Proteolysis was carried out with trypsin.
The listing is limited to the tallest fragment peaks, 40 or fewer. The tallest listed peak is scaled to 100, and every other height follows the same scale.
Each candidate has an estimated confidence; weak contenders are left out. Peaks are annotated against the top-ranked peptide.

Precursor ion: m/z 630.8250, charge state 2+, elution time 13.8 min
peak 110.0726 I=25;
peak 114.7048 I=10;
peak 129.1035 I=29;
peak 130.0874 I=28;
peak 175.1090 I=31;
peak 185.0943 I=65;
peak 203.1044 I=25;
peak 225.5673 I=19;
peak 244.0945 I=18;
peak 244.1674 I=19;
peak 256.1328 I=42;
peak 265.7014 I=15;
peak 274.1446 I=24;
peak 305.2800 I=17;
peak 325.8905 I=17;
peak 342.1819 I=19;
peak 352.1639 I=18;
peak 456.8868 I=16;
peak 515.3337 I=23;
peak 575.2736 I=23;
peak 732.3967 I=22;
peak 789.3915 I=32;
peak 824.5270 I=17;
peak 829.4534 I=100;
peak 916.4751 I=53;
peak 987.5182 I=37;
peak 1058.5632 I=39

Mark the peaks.
y1-H2O	129.1035
y1-NH3	130.0874
a2	175.1090
b2-H2O	185.0943
b2	203.1044
y2	244.1674
b3-H2O	256.1328
b3	274.1446
y7	732.3967
y8	829.4534
y9	916.4751
y10	987.5182
y11	1058.5632

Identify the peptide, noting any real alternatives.
TTAASPSAQTTPK
Posterior probability: 0.99
Not ruled out: none found

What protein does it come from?
Ensconsin, isoform F (ens, A8JNK1), residues 668 to 680; it is shared, with other genes numbering 1.